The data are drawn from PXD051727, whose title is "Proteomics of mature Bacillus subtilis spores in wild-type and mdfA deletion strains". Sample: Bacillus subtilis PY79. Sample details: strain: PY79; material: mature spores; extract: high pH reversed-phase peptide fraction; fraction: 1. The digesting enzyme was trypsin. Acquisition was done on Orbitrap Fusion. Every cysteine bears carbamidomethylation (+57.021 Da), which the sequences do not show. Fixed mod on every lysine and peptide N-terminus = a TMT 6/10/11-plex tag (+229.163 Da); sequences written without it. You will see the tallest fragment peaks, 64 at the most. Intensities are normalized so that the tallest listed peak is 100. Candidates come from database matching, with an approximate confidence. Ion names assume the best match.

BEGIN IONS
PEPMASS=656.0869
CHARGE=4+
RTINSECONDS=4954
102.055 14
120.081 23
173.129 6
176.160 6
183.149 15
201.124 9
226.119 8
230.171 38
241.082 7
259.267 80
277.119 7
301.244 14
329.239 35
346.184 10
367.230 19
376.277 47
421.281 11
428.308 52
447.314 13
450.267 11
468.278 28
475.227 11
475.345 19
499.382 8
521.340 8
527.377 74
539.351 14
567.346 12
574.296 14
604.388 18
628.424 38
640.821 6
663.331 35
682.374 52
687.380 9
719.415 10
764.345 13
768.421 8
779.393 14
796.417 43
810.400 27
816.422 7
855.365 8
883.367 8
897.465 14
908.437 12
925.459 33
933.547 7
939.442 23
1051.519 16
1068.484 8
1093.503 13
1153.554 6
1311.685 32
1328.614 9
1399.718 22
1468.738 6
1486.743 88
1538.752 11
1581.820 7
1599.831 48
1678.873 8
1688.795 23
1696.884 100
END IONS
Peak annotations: 102.055 (E immonium); 173.129 (int TV-CO); 201.124 (int TV); 230.171 (whole tag); 367.230 (b1); 376.277 (y1); 450.267 (b2-H2O); 468.278 (b2); 475.345 (y2); 539.351 (a3); 567.346 (b3); 604.388 (y3); 682.374 (b4); 719.415 (y4); 768.421 (a5); 779.393 (b5-NH3); 796.417 (b5); 897.465 (a6); 908.437 (b6-NH3); 925.459 (b6); 933.547 (y6); 1399.718 (y10); 1468.738 (y11-H2O); 1486.743 (y11); 1581.820 (y12-H2O); 1599.831 (y12); 1678.873 (y13-H2O); 1688.795 (b13); 1696.884 (y13)
Possible sequences:
1) HTVDNEPLSSLEDLTDEVK and a sodium ion in place of a proton (+21.982 Da), position not fixed by the fragments (prob. 90%)
Organism: Bacillus subtilis